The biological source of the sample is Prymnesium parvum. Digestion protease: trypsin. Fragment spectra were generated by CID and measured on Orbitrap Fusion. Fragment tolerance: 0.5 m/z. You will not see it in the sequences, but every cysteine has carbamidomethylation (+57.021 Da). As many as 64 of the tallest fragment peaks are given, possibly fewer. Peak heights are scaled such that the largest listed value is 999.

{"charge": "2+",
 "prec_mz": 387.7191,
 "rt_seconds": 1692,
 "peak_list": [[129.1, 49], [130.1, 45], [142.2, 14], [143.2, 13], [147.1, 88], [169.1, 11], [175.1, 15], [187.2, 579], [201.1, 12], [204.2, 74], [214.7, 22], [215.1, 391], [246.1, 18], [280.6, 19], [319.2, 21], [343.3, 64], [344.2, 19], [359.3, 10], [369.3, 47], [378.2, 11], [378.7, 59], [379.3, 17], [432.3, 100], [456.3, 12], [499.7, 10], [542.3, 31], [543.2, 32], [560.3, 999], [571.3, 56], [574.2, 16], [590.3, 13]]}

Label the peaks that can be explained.
y1 +K = 147.1, y2 +G = 204.2, y3 +D = 319.2, y4 +L = 432.3, y5 +Q = 560.3, b2 +TI = 215.1, b3 +Q = 343.3, b4 +L = 456.3, b5 +D = 571.3, y1-H2O = 129.1, y5-H2O = 542.3, a2 = 187.2, parent-H2O(2+) = 378.7

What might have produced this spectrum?
  TIQLDGK 99%